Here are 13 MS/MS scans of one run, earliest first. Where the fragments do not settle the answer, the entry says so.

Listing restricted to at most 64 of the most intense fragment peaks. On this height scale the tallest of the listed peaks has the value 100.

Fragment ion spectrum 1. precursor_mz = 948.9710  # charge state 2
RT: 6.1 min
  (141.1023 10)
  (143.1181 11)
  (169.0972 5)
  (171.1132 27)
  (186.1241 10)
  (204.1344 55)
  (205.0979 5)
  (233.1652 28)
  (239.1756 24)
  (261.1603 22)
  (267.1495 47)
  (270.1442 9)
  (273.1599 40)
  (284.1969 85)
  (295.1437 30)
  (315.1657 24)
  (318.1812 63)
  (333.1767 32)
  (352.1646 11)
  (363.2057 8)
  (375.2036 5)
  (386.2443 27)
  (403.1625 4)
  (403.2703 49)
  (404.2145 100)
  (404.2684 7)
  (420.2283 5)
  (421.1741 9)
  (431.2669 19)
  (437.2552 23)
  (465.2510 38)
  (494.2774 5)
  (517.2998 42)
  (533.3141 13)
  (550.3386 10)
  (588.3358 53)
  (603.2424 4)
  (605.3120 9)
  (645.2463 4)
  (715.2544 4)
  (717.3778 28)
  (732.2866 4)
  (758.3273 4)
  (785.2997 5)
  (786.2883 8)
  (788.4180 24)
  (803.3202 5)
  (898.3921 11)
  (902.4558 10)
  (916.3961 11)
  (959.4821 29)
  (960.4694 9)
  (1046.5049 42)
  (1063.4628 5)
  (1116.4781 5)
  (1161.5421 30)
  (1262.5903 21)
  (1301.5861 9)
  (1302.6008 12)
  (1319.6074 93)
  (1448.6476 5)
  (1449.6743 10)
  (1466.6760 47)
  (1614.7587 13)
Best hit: IGIFFGTDSGNAEAIAEK[Carbamidomethyl]
How sure: 0.70
Alternatives: IGIFFGTDSGNAEAIAE[Carbamidomethyl]K - 0.05; other - 0.25
The doubt is over which residue is modified.
Identified fragments, assuming the first:
204.1344 → y(1)
333.1767 → y(2)
404.2145 → y(3)
517.2998 → y(4)
588.3358 → y(5)
717.3778 → y(6)
788.4180 → y(7)
902.4558 → y(8)
959.4821 → y(9)
1046.5049 → y(10)
1161.5421 → y(11)
1262.5903 → y(12)
1319.6074 → y(13)
1466.6760 → y(14)
171.1132 → b(2)
284.1969 → b(3)
431.2669 → b(4)
186.1241 → y(1)-H2O
315.1657 → y(2)-H2O
1301.5861 → y(13)-H2O
143.1181 → a(2)
403.2703 → a(4)
205.0979 → int(FG)
233.1652 → int(IF-CO)
261.1603 → int(IF)
267.1495 → int(FF-CO)
295.1437 → int(FF)
318.1812 → int(GIF)
352.1646 → int(FFG)
421.1741 → int(FGTD)
465.2510 → int(GIFF)
404.2684 → a(4) M+1
960.4694 → y(9) M+1
1302.6008 → y(13)-H2O M+1

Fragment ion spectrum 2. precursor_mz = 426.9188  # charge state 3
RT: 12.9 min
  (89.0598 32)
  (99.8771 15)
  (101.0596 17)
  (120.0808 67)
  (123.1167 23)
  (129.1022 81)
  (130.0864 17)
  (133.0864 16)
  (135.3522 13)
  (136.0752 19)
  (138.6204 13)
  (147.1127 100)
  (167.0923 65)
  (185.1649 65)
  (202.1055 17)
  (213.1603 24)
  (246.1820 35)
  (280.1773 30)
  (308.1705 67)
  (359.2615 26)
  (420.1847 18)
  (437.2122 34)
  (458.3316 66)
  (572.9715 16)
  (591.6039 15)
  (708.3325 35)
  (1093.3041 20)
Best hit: [Carbamidomethyl]-HLEVGDIVLVK
How sure: 0.35
Alternatives: H[Carbamidomethyl]LEVGDIVLVK - 0.35; other - 0.30
The doubt is over which residue is modified.
Identified fragments, assuming the first:
147.1127 → y(1)
246.1820 → y(2)
359.2615 → y(3)
458.3316 → y(4)
308.1705 → b(2)
437.2122 → b(3)
708.3325 → b(6)
129.1022 → y(1)-H2O
130.0864 → y(1)-NH3
167.0923 → a(1)
280.1773 → a(2)
185.1649 → int(IV-CO)
213.1603 → int(IV)

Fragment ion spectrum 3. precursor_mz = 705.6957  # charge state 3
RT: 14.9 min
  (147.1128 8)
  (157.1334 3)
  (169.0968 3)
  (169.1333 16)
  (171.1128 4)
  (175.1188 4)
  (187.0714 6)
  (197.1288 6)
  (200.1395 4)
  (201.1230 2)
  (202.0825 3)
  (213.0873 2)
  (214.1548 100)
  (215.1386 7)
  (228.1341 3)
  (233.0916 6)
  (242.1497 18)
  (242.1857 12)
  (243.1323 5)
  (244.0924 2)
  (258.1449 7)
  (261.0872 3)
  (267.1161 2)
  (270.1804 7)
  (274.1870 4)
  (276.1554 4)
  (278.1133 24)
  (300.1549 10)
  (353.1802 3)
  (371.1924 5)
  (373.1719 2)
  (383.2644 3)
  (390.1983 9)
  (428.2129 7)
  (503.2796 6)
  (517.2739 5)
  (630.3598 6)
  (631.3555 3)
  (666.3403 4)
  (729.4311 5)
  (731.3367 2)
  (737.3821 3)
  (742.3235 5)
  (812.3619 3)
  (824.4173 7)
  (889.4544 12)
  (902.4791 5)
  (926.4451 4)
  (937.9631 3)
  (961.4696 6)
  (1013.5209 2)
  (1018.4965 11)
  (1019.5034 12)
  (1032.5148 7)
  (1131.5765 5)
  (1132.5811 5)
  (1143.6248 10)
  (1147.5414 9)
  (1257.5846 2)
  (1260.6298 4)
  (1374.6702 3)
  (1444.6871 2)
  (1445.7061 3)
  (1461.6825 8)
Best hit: [Carbamidomethyl]-AIEGLLSNLDAHSAYLNEK
How sure: 0.70
Alternatives: other - 0.30
Identified fragments:
147.1128 → y(1)
276.1554 → y(2)
390.1983 → y(3)
503.2796 → y(4)
666.3403 → y(5)
737.3821 → y(6)
824.4173 → y(7)
961.4696 → y(8)
1032.5148 → y(9)
1147.5414 → y(10)
1260.6298 → y(11)
1374.6702 → y(12)
1461.6825 → y(13)
731.3367 → y(13)(2+)
242.1497 → b(2)
371.1924 → b(3)
428.2129 → b(4)
258.1449 → y(2)-H2O
373.1719 → y(3)-NH3
1444.6871 → y(13)-NH3
353.1802 → b(3)-H2O
214.1548 → a(2)
171.1128 → int(GL)
187.0714 → int(EG)
200.1395 → int(NL-CO)
201.1230 → int(LS)
202.0825 → int(SN)
215.1386 → int(IE-CO)
228.1341 → int(NL)
243.1323 → int(IE)
244.0924 → int(NE)
300.1549 → int(IEG)
1445.7061 → y(13)-NH3 M+1

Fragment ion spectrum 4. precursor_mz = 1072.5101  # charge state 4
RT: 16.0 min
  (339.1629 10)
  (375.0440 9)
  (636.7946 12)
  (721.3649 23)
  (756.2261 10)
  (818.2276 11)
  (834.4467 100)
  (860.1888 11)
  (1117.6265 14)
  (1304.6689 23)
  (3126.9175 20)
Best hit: VAGEHNILPASTNPTIPFTVNTEAEHMDMLM[Oxidation]VC[Carbamidomethyl]HHLDK at M+1
How sure: 0.20
Alternatives: VAGEHNILPASTNPTIPFTVNTEAEHMDM[Oxidation]LMVC[Carbamidomethyl]HHLDK at M+1 - 0.20; VAGEHNILPASTNPTIPFTVNTEAEHM[Oxidation]DMLMVC[Carbamidomethyl]HHLDK at M+1 - 0.20; other - 0.40
The doubt is over which residue is modified.
Identified fragments, assuming the first:
721.3649 → b(7)
834.4467 → b(8)
1304.6689 → b(13)
339.1629 → b(4)-H2O

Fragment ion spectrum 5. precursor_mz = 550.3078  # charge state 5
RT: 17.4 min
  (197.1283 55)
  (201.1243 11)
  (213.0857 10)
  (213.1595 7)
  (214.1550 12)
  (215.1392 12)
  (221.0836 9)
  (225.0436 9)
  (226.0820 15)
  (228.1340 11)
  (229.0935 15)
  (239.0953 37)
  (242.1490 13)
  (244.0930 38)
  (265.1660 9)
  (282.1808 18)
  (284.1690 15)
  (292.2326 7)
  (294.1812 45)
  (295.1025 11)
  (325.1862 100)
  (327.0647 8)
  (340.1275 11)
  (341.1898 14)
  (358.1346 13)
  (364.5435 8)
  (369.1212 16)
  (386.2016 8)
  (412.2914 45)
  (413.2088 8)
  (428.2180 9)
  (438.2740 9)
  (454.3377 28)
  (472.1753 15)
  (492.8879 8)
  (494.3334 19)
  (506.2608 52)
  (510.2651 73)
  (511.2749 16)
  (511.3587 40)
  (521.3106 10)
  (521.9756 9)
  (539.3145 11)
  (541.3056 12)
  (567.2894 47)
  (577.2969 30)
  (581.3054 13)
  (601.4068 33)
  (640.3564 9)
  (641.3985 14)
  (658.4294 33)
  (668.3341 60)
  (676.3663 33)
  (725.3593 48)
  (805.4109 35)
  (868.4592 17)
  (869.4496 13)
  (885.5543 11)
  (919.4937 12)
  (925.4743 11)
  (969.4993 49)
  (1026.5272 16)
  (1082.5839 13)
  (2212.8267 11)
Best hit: [Carbamidomethyl]-KLIVFLNENNVPVQLTSISAPEHK
How sure: 0.75
Alternatives: other - 0.25
Identified fragments:
284.1690 → y(2)
413.2088 → y(3)
510.2651 → y(4)
581.3054 → y(5)
668.3341 → y(6)
868.4592 → y(8)
969.4993 → y(9)
1082.5839 → y(10)
412.2914 → b(3)
511.3587 → b(4)
658.4294 → b(5)
885.5543 → b(7)
282.1808 → b(2)-NH3
494.3334 → b(4)-NH3
641.3985 → b(5)-NH3
325.1862 → int(PVQ)
340.1275 → int(NEN-H2O)
358.1346 → int(NEN)
438.2740 → int(PVQL)
472.1753 → int(NENN)
539.3145 → int(PVQLT)
511.2749 → y(4) M+1
869.4496 → y(8) M+1

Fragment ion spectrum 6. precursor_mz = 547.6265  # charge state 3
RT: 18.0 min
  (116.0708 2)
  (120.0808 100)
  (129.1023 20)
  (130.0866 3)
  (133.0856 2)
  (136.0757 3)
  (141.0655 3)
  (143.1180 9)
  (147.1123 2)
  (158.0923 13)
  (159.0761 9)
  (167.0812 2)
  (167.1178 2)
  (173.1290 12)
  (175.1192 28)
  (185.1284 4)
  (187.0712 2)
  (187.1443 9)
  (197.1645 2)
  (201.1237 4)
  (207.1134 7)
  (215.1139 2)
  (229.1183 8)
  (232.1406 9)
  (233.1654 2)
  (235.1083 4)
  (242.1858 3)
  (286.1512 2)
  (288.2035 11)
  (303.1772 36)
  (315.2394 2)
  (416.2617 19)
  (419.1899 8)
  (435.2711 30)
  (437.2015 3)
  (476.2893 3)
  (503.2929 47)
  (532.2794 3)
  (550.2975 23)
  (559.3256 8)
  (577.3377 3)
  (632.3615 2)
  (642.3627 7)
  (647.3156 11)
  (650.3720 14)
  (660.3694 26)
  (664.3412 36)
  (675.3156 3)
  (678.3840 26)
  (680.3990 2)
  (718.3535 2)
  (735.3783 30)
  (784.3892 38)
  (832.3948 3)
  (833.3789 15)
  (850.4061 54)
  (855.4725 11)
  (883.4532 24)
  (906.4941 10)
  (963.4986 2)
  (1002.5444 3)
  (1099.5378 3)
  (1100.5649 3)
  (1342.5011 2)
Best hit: KLSFTTIDANDFLR
How sure: 0.99
PTMs: none; Calculated mass: 1639.8570 Da; Mass error: +0.4 ppm; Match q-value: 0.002; Residues the ladder does not order: K1-L2, S3-F4
Identified fragments:
175.1192 → y(1)
288.2035 → y(2)
435.2711 → y(3)
550.2975 → y(4)
664.3412 → y(5)
735.3783 → y(6)
850.4061 → y(7)
963.4986 → y(8)
242.1858 → b(2)
476.2893 → b(4)
577.3377 → b(5)
678.3840 → b(6)
906.4941 → b(8)
158.0923 → y(1)-NH3
647.3156 → y(5)-NH3
718.3535 → y(6)-NH3
832.3948 → y(7)-H2O
833.3789 → y(7)-NH3
559.3256 → b(5)-H2O
660.3694 → b(6)-H2O
159.0761 → int(DA-CO)
173.1290 → int(LS-CO)
187.0712 → int(DA)
201.1237 → int(LS)
207.1134 → int(SF-CO)
229.1183 → int(ID)
235.1083 → int(SF)
437.2015 → int(SFTT)
120.0808 → imm(F)

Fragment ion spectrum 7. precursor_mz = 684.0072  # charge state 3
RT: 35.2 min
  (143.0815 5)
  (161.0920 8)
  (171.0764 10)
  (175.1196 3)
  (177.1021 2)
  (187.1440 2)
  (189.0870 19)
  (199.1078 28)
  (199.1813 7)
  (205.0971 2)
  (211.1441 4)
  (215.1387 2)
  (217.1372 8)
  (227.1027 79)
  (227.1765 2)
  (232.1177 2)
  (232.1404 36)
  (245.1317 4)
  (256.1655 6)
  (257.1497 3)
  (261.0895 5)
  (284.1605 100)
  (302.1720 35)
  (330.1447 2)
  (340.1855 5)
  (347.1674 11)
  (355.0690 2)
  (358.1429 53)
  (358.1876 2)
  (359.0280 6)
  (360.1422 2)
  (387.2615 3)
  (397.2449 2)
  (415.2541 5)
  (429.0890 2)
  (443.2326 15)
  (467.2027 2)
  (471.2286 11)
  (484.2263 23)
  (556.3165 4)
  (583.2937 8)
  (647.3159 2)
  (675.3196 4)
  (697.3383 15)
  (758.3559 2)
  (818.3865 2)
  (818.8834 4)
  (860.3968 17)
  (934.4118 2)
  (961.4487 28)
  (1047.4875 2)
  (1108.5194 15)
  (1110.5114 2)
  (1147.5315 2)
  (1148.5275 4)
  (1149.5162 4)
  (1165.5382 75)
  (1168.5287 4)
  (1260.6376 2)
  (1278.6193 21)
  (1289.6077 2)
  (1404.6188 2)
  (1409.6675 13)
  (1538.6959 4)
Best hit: STILPEMIGFTYNVHN[Deamidated]GR
How sure: 0.99
PTMs: deamidation on N16; Calculated mass: 2048.9990 Da; Mass error: +0.4 ppm; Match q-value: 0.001; Taxon: Helicobacter pylori; Residues the ladder does not order: S1-T2
Identified fragments:
175.1196 → y(1)
232.1404 → y(2)
347.1674 → y(3)
484.2263 → y(4)
583.2937 → y(5)
697.3383 → y(6)
860.3968 → y(7)
961.4487 → y(8)
1108.5194 → y(9)
1165.5382 → y(10)
1278.6193 → y(11)
1409.6675 → y(12)
1538.6959 → y(13)
818.3865 → y(14)(2+)
189.0870 → b(2)
302.1720 → b(3)
415.2541 → b(4)
330.1447 → y(3)-NH3
467.2027 → y(4)-NH3
1147.5315 → y(10)-H2O
1148.5275 → y(10)-NH3
171.0764 → b(2)-H2O
284.1605 → b(3)-H2O
397.2449 → b(4)-H2O
161.0920 → a(2)
387.2615 → a(4)
177.1021 → int(GF-CO)
187.1440 → int(TI-CO)
199.1078 → int(PE-CO)
199.1813 → int(IL-CO)
205.0971 → int(GF)
211.1441 → int(LP)
215.1387 → int(TI)
217.1372 → int(MI-CO)
227.1027 → int(PE)
227.1765 → int(IL)
245.1317 → int(MI)
261.0895 → int(EM)
340.1855 → int(LPE)
358.1429 → int(PEM)
471.2286 → int(LPEM)
675.3196 → int(PEMIGF)
1149.5162 → y(10)-NH3 M+1

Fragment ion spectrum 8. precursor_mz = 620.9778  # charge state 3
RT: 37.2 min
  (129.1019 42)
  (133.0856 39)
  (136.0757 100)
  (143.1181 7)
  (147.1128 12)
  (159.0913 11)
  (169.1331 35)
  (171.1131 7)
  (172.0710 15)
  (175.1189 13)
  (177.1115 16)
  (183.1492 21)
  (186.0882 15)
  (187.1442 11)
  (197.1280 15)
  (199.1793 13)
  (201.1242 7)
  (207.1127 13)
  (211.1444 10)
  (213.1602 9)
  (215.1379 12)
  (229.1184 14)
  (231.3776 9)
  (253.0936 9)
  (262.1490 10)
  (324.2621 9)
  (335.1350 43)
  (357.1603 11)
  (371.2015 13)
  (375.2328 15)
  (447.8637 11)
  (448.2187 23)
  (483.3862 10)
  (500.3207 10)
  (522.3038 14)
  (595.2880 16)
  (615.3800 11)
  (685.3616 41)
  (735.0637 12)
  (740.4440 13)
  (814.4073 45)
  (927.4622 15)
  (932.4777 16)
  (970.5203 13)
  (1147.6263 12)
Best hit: [Carbamidomethyl]-GGYIVESQGVEYFLSR
How sure: 0.70
Alternatives: other - 0.30
Identified fragments:
175.1189 → y(1)
262.1490 → y(2)
375.2328 → y(3)
522.3038 → y(4)
685.3616 → y(5)
814.4073 → y(6)
172.0710 → b(2)
335.1350 → b(3)
448.2187 → b(4)
186.0882 → int(QG)
201.1242 → int(LS)
213.1602 → int(IV)
229.1184 → int(VE)
136.0757 → imm(Y)

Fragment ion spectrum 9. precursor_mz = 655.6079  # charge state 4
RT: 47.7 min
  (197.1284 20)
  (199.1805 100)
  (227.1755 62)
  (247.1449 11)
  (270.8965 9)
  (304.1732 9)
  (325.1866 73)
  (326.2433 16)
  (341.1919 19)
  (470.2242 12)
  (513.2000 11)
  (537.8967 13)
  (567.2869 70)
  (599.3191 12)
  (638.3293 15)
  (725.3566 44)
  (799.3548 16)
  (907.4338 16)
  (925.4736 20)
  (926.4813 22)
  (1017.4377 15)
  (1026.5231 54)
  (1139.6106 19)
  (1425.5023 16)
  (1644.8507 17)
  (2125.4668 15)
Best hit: LIVFLNENNVPVQLTSISAPEH[Carbamidomethyl]K
How sure: 0.40
Alternatives: other - 0.60
Identified fragments:
341.1919 → y(2)
567.2869 → y(4)
638.3293 → y(5)
725.3566 → y(6)
925.4736 → y(8)
1026.5231 → y(9)
1139.6106 → y(10)
227.1755 → b(2)
326.2433 → b(3)
199.1805 → a(2)
197.1284 → int(VP)
247.1449 → int(VF)
325.1866 → int(PVQ)
926.4813 → y(8) M+1

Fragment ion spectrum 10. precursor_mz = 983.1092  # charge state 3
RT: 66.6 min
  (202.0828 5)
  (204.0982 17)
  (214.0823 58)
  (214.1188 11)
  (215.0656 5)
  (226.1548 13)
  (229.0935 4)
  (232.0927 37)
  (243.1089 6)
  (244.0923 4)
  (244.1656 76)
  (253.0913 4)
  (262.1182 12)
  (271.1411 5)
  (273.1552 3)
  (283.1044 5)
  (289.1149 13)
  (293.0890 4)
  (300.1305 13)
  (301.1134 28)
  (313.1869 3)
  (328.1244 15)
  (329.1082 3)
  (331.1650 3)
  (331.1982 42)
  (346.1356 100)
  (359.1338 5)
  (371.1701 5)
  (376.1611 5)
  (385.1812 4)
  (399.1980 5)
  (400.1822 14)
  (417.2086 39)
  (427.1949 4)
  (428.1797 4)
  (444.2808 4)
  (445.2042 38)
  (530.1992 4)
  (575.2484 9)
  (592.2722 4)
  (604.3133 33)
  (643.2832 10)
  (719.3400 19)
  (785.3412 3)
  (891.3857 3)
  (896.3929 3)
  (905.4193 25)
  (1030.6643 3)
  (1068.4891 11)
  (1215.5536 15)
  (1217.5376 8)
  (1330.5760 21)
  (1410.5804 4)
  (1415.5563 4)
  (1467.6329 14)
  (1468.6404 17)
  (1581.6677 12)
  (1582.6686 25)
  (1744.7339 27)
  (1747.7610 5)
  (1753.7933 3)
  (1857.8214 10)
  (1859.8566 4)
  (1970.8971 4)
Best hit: [Carbamidomethyl]-SSGGVFNNAAQIYNHDFYWDC[Carbamidomethyl]LSPK
How sure: 0.70
Alternatives: other - 0.30
Identified fragments:
244.1656 → y(2)
331.1982 → y(3)
444.2808 → y(4)
604.3133 → y(5)
719.3400 → y(6)
905.4193 → y(7)
1068.4891 → y(8)
1215.5536 → y(9)
1330.5760 → y(10)
1467.6329 → y(11)
1581.6677 → y(12)
1744.7339 → y(13)
1857.8214 → y(14)
232.0927 → b(2)
289.1149 → b(3)
346.1356 → b(4)
445.2042 → b(5)
592.2722 → b(6)
891.3857 → b(9)
226.1548 → y(2)-H2O
313.1869 → y(3)-H2O
214.0823 → b(2)-H2O
328.1244 → b(4)-H2O
427.1949 → b(5)-H2O
204.0982 → a(2)
417.2086 → a(5)
202.0828 → int(SGG)
214.1188 → int(GGV)
229.0935 → int(NN)
253.0913 → int(HD)
262.1182 → int(FN)
271.1411 → int(AAQ)
300.1305 → int(NNA)
371.1701 → int(NNAA)
376.1611 → int(FNN)
385.1812 → int(NAAQ)
530.1992 → int(YNHD)
1468.6404 → y(11) M+1

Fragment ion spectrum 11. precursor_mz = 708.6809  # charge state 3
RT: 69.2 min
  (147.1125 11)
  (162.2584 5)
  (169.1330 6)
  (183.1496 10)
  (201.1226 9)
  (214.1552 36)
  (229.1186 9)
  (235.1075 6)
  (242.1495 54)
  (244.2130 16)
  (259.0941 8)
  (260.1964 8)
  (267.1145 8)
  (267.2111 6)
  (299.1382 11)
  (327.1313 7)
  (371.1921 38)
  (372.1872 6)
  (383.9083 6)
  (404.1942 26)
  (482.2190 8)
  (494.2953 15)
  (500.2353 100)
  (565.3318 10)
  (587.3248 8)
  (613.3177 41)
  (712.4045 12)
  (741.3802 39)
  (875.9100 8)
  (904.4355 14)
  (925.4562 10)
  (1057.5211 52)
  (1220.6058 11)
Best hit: [Carbamidomethyl]-IAEELQYYGSNSFASFIK
How sure: 0.75
Alternatives: other - 0.25
Identified fragments:
147.1125 → y(1)
260.1964 → y(2)
494.2953 → y(4)
565.3318 → y(5)
712.4045 → y(6)
1057.5211 → y(10)
1220.6058 → y(11)
242.1495 → b(2)
371.1921 → b(3)
500.2353 → b(4)
613.3177 → b(5)
741.3802 → b(6)
904.4355 → b(7)
482.2190 → b(4)-H2O
214.1552 → a(2)
235.1075 → int(SF)
259.0941 → int(EE)
299.1382 → int(YY-CO)
327.1313 → int(YY)

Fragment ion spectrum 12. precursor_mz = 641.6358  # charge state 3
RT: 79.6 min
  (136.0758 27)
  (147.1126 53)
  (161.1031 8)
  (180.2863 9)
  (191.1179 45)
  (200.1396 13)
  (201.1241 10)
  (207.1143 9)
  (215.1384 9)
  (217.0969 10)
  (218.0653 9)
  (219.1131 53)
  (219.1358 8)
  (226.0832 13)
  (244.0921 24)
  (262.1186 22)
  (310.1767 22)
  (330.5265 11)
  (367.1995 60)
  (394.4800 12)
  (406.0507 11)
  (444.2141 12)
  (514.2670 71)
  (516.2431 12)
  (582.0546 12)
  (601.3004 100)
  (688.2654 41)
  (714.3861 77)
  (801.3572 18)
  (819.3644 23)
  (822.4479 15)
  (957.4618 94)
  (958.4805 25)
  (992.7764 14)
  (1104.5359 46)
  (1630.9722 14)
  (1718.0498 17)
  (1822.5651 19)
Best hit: FAGN[Deamidated]GGSGGLFNELSFGYK
How sure: 0.90
PTMs: deamidation on N4; Calculated mass: 1921.8846 Da; Mass error: +0.5 ppm; Residues the ladder does not order: F1-A2, G3-L10, N12-E13
Identified fragments:
147.1126 → y(1)
310.1767 → y(2)
367.1995 → y(3)
514.2670 → y(4)
601.3004 → y(5)
714.3861 → y(6)
957.4618 → y(8)
1104.5359 → y(9)
219.1131 → b(2)
819.3644 → b(10)
688.2654 → b(9)-H2O
801.3572 → b(10)-H2O
191.1179 → a(2)
201.1241 → int(LS)
226.0832 → int(NE-H2O)
244.0921 → int(NE)
262.1186 → int(FN)
444.2141 → int(NELS)
136.0758 → imm(Y)
958.4805 → y(8) M+1

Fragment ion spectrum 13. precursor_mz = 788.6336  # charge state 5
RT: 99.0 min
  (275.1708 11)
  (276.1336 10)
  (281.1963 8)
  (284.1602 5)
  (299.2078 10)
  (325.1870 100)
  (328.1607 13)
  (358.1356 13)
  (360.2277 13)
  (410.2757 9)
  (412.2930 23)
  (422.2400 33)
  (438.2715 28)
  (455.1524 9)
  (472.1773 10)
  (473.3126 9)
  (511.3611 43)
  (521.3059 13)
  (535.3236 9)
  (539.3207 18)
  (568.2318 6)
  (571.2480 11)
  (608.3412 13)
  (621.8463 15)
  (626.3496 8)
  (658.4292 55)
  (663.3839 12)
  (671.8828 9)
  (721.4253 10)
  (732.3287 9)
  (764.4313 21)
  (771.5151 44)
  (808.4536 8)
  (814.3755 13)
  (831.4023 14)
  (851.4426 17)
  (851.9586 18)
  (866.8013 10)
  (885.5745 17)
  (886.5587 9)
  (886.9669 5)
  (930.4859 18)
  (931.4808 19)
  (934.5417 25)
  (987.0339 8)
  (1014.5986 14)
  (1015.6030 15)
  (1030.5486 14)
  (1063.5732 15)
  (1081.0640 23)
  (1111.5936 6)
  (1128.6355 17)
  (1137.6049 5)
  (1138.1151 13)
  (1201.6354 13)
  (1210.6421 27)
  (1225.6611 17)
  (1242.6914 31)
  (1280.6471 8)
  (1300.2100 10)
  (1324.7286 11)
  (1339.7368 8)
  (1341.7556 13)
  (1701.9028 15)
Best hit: [Carbamidomethyl]-KLIVFLNENNVPVQLTSISAPEHKFEGLTQIFQK
How sure: 0.75
Alternatives: other - 0.25
Identified fragments:
275.1708 → y(2)
422.2400 → y(3)
535.3236 → y(4)
663.3839 → y(5)
764.4313 → y(6)
934.5417 → y(8)
1063.5732 → y(9)
1210.6421 → y(10)
1701.9028 → y(14)
851.4426 → y(14)(2+)
886.9669 → y(15)(2+)
930.4859 → y(16)(2+)
987.0339 → y(17)(2+)
1030.5486 → y(18)(2+)
1081.0640 → y(19)(2+)
1137.6049 → y(20)(2+)
1201.6354 → y(21)(2+)
866.8013 → y(23)(3+)
299.2078 → b(2)
412.2930 → b(3)
511.3611 → b(4)
658.4292 → b(5)
771.5151 → b(6)
1014.5986 → b(8)
1128.6355 → b(9)
1242.6914 → b(10)
621.8463 → b(10)(2+)
1341.7556 → b(11)
281.1963 → b(2)-H2O
1225.6611 → b(10)-NH3
1324.7286 → b(11)-NH3
276.1336 → int(FQ)
325.1870 → int(PVQ)
328.1607 → int(NNV)
358.1356 → int(NEN)
360.2277 → int(IVF)
438.2715 → int(PVQL)
472.1773 → int(NENN)
473.3126 → int(LIVF)
539.3207 → int(PVQLT)
626.3496 → int(PVQLTS)
851.9586 → y(14)(2+) M+1
1015.6030 → b(8) M+1
1138.1151 → y(20)(2+) M+1

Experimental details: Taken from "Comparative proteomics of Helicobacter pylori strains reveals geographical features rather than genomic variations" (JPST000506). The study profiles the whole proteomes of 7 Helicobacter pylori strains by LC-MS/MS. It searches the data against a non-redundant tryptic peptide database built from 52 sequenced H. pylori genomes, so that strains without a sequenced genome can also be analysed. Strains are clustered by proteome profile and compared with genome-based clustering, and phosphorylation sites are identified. Experimental condition: organism: Helicobacter pylori. Digestion: trypsin.